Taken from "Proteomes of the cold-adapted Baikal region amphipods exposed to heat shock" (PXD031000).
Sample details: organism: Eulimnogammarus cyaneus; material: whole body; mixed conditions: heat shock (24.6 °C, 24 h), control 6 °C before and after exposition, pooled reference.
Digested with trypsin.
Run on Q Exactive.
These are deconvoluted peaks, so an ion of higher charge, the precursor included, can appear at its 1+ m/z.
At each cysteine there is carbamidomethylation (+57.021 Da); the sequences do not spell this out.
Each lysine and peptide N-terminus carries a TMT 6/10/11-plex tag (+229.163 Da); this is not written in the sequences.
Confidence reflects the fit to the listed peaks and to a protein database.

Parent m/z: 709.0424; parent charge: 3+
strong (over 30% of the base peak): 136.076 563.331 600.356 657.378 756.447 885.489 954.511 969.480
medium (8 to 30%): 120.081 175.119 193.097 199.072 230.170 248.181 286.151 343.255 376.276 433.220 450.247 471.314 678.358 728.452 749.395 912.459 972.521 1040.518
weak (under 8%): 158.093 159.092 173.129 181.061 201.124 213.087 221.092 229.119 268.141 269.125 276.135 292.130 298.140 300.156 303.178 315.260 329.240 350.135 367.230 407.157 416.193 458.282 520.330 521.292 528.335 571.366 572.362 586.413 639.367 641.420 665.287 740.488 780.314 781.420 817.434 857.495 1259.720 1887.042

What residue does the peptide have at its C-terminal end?
Arginine, i.e. R.

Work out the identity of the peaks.
175.119: y(1) | 303.178: y(2) | 450.247: y(3) | 563.331: y(4) | 678.358: y(5) | 749.395: y(6) | 912.459: y(7) | 969.480: y(8) | 1040.518: y(9) | 343.255: b(1) | 471.314: b(2) | 600.356: b(3) | 657.378: b(4) | 756.447: b(5) | 885.489: b(6) | 972.521: b(7) | 158.093: y(1)-NH3 | 286.151: y(2)-NH3 | 433.220: y(3)-NH3 | 639.367: b(4)-H2O | 954.511: b(7)-H2O | 315.260: a(1) | 572.362: a(3) | 728.452: a(5) | 857.495: a(6) | 173.129: SL-CO internal | 193.097: GY-CO internal | 201.124: SL internal | 221.092: GY internal | 229.119: VE internal | 276.135: FQ internal | 292.130: AGY internal | 300.156: ADI internal | 350.135: YAD internal | 407.157: GYAD internal | 120.081: Imm-F | 136.076: Imm-Y | 230.170: intact tag

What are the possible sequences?
IQEGVESLAGYADIFQR 99%